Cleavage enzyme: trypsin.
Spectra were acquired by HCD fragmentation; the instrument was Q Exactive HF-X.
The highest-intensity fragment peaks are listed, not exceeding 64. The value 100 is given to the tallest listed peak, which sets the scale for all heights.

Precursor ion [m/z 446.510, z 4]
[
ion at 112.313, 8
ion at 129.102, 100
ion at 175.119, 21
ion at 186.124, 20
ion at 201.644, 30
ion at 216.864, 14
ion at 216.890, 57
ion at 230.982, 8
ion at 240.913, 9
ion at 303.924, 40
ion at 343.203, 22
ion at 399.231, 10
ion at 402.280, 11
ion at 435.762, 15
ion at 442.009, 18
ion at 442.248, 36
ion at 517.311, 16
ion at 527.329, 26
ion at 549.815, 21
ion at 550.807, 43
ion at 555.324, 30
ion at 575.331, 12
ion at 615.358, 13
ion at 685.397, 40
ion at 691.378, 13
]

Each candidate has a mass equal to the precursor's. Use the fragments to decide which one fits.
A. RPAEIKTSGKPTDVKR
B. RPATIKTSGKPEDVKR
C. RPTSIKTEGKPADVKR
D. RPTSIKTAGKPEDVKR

C - RPTSIKTEGKPADVKR. Count the b and y ions that match: 6 for A, 5 for B, 13 for C and 8 for D.

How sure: secure
Explained peaks: 175.119 y1 +R, 402.280 y3 +VK, 201.644 y3(2+), 517.311 y4 +D, 685.397 y6 +PA, 343.203 y6(2+), 435.762 y8(2+) +GK, 550.807 y10(2+) +TE, 442.248 b4, 555.324 b5 +I, 549.815 b10(2+), 399.231 b11(3+) +P, 691.378 b13(2+) +AD, 527.329 a5, 442.009 parent-H2O(4+), 186.124 int(GK)